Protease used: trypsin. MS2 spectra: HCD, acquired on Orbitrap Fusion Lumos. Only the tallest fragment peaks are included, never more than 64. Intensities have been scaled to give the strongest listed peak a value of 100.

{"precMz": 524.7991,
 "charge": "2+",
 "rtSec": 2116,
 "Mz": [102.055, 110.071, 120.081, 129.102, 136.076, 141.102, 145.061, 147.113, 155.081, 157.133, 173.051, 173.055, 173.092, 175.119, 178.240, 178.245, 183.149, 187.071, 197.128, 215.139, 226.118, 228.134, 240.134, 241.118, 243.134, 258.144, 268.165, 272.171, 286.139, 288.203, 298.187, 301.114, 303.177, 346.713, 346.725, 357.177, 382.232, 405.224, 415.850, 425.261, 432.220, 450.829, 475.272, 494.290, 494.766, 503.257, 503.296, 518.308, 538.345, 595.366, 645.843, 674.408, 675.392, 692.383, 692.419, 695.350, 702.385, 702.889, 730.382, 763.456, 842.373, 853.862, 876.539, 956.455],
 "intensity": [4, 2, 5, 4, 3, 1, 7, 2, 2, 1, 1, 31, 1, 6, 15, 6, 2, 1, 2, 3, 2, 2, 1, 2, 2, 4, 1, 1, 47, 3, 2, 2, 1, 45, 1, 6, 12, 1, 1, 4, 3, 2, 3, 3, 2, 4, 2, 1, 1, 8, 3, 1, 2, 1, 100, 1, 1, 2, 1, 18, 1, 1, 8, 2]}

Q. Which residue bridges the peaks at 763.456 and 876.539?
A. Between the peaks lies a gap of 113.083, matching leucine or isoleucine (L/I), for which the residue mass is 113.084.

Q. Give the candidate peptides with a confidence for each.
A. (+43.01)-ELAPGLHLR
Est. probability: 0.90

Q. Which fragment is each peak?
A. imm(E) (102.055) | imm(H) (110.071) | a1 (145.061) | int(PG) (155.081) | b1 (173.055) | y1 (175.119) | int(APG) (226.118) | a2 (258.144) | int(PGL) (268.165) | b2 (286.139) | y2 (288.203) | y5²⁺ (298.187) | y6²⁺ (346.713) | b3 (357.177) | y7²⁺ (382.232) | int(PGLH) (405.224) | y3 (425.261) | int(PGLHL) (518.308) | y4 (538.345) | y5 (595.366) | y6-NH3 (675.392) | y6 (692.419) | y7 (763.456) | y8 (876.539)

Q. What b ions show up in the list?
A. b1, b2 and b3.

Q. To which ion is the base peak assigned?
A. Peak at m/z 692.419, assigned y6: the last 6 residues (PGLHLR), charge 1+.

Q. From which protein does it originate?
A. Tubulointerstitial nephritis antigen-like (TINAGL1, Q9GZM7), residues 30 to 38.

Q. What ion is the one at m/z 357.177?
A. m/z 357.177 = b3; the first 3 residues (ELA), charge 1+.